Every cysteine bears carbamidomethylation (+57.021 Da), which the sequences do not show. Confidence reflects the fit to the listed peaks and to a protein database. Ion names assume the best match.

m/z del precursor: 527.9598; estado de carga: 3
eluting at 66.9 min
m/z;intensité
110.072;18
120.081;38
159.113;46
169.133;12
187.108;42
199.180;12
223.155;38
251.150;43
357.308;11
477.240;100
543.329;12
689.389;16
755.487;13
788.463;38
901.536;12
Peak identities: [(110.072, "imm H"), (159.113, "a2"), (187.108, "b2"), (223.155, "internal-HI-CO"), (251.150, "internal-HI"), (477.240, "y5"), (689.389, "y7"), (788.463, "y8"), (901.536, "y9")]
Possible sequences:
1. VSEIDHIVLVGGSTR, 0.90
PTMs: none | Molecular formula: C68H116N20O23 | Monoisotopic mass: 1580.8522 Da | Error: +3.4 ppm | Intensity explained: 78% | Order taken from the database: V1-S2, E3-H6, L9-V10, G11-R15

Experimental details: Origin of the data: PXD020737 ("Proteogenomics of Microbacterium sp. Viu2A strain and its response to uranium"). This one is from Microbacterium sp. Shotgun proteomics of the bacterium Microbacterium sp. Viu2A exposed to 10 µM uranyl nitrate versus an unexposed control. Cells were sampled 30 min, 4 h and 24 h after exposure, and proteins were identified against a database derived from the strain's complete genome. Proteins separated briefly by SDS-PAGE, excised as polyacrylamide bands, trypsin-digested; peptides analysed by nanoLC-MS/MS on a Q Exactive HF with a 180-min gradient. Conditions of this sample: strain: Viu2A. The proteins were cleaved with trypsin. The mass spectrometer was Q Exactive HF.